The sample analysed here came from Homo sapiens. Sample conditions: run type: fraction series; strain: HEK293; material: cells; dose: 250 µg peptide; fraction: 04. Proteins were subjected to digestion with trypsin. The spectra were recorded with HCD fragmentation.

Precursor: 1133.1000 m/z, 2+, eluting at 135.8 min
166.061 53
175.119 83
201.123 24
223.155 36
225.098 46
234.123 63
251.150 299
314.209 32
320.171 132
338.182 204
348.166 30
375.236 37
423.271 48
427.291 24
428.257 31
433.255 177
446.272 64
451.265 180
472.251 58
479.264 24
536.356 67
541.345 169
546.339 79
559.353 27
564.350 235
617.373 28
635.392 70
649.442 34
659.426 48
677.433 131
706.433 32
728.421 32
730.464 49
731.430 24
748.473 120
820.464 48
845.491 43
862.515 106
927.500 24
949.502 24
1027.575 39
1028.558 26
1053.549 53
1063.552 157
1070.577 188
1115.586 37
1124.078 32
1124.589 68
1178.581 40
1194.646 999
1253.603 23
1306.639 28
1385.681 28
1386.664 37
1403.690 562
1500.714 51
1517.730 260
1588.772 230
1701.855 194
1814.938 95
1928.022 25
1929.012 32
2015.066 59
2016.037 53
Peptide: LHSIILANPQDNENFIATVR
Conf.: high, 99%
Also possible: -
Modified residues: none
Elemental formula: C100H161N29O31
Calculated mass: 2264.1913 Da
Share of listed intensity explained: 70%
From protein: High mobility group protein 20A (HMG20A, Q9NP66)
Organism: Homo sapiens
Residues the ladder does not order: L1-H2, N14-F15, T18-V19
Matched peaks:
| m/z | ion |
|---|---|
| 175.119 | y1 |
| 201.123 | SI internal |
| 223.155 | a2 |
| 225.098 | HS internal |
| 251.150 | b2 |
| 314.209 | SII internal |
| 320.171 | b3-H2O |
| 338.182 | b3 |
| 375.236 | y3 |
| 423.271 | a4 |
| 427.291 | SIIL internal |
| 428.257 | y4-H2O |
| 433.255 | b4-H2O |
| 446.272 | y4 |
| 451.265 | b4 |
| 536.356 | a5 |
| 541.345 | y5-H2O |
| 546.339 | b5-H2O |
| 559.353 | y5 |
| 564.350 | b5 |
| 649.442 | a6 |
| 659.426 | b6-H2O |
| 677.433 | b6 |
| 730.464 | b7-H2O |
| 748.473 | b7 |
| 820.464 | y7 |
| 845.491 | b8-NH3 |
| 862.515 | b8 |
| 949.502 | y8 |
| 1063.552 | y9 |
| 1124.589 | p-NH3 2+ |
| 1178.581 | y10 |
| 1306.639 | y11 |
| 1385.681 | y12-H2O |
| 1386.664 | y12-NH3 |
| 1403.690 | y12 |
| 1500.714 | y13-NH3 |
| 1517.730 | y13 |
| 1588.772 | y14 |
| 1701.855 | y15 |
| 1814.938 | y16 |
| 1928.022 | y17 |
| 1929.012 | y17 isotope |
| 2015.066 | y18 |